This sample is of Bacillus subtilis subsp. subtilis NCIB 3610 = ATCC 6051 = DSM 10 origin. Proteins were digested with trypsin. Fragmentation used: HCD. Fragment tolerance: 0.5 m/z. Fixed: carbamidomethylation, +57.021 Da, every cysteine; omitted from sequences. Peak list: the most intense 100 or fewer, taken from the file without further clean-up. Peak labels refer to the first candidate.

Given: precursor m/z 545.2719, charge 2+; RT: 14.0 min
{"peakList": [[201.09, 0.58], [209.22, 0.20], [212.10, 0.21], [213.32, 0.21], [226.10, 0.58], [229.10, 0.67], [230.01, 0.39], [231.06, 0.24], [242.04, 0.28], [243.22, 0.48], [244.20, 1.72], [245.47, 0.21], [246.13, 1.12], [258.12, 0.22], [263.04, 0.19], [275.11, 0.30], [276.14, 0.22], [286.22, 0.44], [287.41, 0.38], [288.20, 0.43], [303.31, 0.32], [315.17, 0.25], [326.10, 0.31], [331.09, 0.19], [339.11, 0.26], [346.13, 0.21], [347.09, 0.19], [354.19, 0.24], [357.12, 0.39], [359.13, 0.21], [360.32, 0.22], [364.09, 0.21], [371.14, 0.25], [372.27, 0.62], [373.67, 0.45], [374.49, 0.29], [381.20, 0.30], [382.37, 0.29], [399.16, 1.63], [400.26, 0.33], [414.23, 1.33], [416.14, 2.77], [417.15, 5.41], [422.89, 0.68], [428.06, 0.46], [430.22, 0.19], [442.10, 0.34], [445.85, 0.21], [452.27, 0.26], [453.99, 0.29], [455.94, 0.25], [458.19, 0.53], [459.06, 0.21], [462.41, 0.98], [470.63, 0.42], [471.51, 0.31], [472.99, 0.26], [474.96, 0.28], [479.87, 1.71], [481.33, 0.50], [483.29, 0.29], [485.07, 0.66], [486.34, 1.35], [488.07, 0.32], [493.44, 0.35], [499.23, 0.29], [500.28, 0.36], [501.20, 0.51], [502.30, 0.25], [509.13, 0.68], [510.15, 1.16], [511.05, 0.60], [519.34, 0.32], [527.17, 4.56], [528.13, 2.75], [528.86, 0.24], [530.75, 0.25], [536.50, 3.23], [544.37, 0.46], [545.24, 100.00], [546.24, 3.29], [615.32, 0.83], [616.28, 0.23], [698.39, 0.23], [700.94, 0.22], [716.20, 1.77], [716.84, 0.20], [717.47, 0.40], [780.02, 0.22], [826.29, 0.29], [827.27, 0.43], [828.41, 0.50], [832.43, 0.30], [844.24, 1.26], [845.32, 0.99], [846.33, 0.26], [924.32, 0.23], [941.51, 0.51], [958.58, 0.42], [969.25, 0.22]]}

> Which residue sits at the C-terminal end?
Lysine, i.e. K.

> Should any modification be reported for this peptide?
Nope.

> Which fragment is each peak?
244.20 [y2 +PK] | 372.27 [y3 +K] | 486.34 [y4 +N] | 615.32 [y5 +E] | 422.89 [y7++ +QT] | 958.58 [y8 +N] | 479.87 [y8++] | 246.13 [b2 +MN] | 226.10 [y2-H2O] | 698.39 [y6-H2O] | 941.51 [y8-NH3] | 229.10 [b2-NH3] | 357.12 [b3-NH3] | 458.19 [b4-NH3] | 828.41 [b7-H2O] | 346.13 [a3] | 536.50 [precursor-H2O++] | 459.06 [b4-NH3 M+1] | 616.28 [y5 M+1]

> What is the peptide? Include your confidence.
MNQTENKPK
Assignment confidence: 99%